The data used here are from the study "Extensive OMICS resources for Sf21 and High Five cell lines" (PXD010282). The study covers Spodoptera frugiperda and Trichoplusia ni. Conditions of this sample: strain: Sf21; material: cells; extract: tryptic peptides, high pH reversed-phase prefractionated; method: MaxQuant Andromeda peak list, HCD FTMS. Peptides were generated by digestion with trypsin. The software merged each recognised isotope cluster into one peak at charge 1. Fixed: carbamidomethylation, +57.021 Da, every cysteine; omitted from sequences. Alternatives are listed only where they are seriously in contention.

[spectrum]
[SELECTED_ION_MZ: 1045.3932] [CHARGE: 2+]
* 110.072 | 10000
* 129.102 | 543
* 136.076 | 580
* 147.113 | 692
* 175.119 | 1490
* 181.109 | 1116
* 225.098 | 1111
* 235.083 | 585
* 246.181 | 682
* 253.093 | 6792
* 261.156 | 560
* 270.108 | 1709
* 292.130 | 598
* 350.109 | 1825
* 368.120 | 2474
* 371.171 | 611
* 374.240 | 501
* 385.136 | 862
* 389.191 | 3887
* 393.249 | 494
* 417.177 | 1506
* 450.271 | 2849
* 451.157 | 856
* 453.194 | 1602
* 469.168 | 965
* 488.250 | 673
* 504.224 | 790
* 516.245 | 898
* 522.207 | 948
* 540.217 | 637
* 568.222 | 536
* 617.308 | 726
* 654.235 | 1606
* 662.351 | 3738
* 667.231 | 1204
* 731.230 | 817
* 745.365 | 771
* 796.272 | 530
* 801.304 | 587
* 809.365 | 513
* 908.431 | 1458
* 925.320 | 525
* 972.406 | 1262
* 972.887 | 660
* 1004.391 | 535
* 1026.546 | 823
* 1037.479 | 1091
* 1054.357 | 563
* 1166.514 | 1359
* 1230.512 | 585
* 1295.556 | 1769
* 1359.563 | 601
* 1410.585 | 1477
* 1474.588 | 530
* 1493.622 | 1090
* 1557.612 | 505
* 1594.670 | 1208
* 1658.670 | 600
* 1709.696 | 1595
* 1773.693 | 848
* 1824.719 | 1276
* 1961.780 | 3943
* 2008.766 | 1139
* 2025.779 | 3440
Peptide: HDDTM[Oxidation]DEEEYQLDMM[Oxidation]R (confidence 50%); alternatively HDDTM[Oxidation]DEEEYQLDM[Oxidation]MR (confidence 50%)
Too few site-determining ions to place the modification firmly.
Species: Spodoptera frugiperda | Precursor neutral mass: 2088.772 Da
Fragment ions for the leading candidate:
- imm H, 110.072
- imm Y, 136.076
- y1, 175.119
- a2, 225.098
- b2-H2O, 235.083
- b2, 253.093
- b3-H2O, 350.109
- b3, 368.120
- b4-H2O, 451.157
- y3, 453.194
- b4, 469.168
- y4-CH4SO, 504.224
- y4, 568.222
- y5-CH4SO, 617.308
- b6-CH4SO, 667.231
- b6, 731.230
- y6-CH4SO, 745.365
- b7-CH4SO, 796.272
- y6, 809.365
- y7-CH4SO, 908.431
- b8-CH4SO, 925.320
- y8-CH4SO, 1037.479
- b9-CH4SO, 1054.357
- y9-CH4SO, 1166.514
- y9, 1230.512
- y10-CH4SO, 1295.556
- y10, 1359.563
- y11-CH4SO, 1410.585
- y11, 1474.588
- y12-CH4SO, 1557.612
- y13-CH4SO, 1658.670
- y14-CH4SO, 1773.693